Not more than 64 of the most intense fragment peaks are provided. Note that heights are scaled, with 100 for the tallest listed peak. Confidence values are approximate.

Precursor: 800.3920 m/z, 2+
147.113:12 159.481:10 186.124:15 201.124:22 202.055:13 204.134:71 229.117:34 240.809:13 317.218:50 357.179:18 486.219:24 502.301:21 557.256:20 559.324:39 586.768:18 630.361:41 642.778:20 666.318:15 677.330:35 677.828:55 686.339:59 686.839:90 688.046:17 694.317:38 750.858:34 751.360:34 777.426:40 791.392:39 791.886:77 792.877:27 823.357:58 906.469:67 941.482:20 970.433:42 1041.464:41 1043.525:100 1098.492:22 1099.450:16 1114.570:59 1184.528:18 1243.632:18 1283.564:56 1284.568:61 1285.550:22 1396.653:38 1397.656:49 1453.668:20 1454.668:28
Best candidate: VEQQ[+0.9840]AHEFAGGQLGK
Probability: 0.90
Alternatives: VEQ[+0.9840]QAHEFAGGQLGK, probability 0.10
PTMs: deamidation on Q4
Elemental formula: C69H106N20O24
Calculated monoisotopic mass: 1598.7689 Da
Cleavages seen: 13 of 14
Species: Ferrimicrobium acidiphilum
Residues whose order the peaks leave open: G11-Q12
Matched peaks (best match):
mz,ion
147.113,y1
204.134,y2
317.218,y3
502.301,y5
559.324,y6
630.361,y7
777.426,y8
906.469,y9
1043.525,y10
1114.570,y11
686.339,y13++
750.858,y14++
229.117,b2
357.179,b3
486.219,b4
557.256,b5
694.317,b6
823.357,b7
970.433,b8
1041.464,b9
1098.492,b10
1283.564,b12
1396.653,b13
1453.668,b14
186.124,y2-H2O
677.330,y13-H2O++
677.828,y13-NH3++
201.124,a2
666.318,a6
791.392,precursor-H2O++
791.886,precursor-NH3++
686.839,y13++ iso1
751.360,y14++ iso1
1284.568,b12 iso1
1397.656,b13 iso1
1454.668,b14 iso1

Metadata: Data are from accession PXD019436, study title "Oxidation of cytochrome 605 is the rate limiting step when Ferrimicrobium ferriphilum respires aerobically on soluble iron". Source species: Ferrimicrobium acidiphilum DSM 19497. Conditions of this sample: strain: DSM 19497; material: cells. The digestion used trypsin. How were the spectra acquired? On Orbitrap Fusion, using HCD.